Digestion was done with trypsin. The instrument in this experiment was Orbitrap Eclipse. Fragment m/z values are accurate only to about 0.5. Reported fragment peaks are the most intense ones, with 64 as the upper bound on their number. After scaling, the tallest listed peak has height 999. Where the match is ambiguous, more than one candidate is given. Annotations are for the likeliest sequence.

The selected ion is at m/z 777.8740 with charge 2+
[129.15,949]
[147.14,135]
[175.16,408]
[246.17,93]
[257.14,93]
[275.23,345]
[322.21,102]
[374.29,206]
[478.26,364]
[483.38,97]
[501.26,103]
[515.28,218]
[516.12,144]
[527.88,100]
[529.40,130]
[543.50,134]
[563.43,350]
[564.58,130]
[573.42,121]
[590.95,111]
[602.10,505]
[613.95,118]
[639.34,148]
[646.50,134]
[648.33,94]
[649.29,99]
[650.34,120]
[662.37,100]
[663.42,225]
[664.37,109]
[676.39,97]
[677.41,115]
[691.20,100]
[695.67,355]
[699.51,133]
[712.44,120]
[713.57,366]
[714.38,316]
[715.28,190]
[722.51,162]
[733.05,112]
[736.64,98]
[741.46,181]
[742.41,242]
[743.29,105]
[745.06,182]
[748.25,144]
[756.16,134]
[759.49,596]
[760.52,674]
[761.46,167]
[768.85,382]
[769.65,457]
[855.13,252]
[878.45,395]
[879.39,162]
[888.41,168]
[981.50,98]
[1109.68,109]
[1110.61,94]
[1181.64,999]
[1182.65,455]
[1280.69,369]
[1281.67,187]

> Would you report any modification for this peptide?
No, none to report.

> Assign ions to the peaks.
y1 (147.14) | y2 (275.23) | y3 (374.29) | y6 (677.41) | b4 (515.28) | b7 (878.45) | b8++ (483.38) | b10 (1181.64) | b11 (1280.69) | y1-H2O (129.15) | y5-NH3 (573.42) | parent-H2O++ (768.85) | b7 isotope (879.39) | b10 isotope (1182.65) | b11 isotope (1281.67)

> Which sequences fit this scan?
1. NREDTFDSTDVKK 99%

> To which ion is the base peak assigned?
The signal at m/z 1181.64 is annotated b10: the first 10 residues (NREDTFDSTD), charge 1+.

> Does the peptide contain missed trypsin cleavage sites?
2 missed, following R2 and K12.

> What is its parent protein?
Uncharacterized protein (TGME49_209680, S8GKF2), residues 169 to 181.

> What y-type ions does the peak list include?
y1, y2, y3 and y6.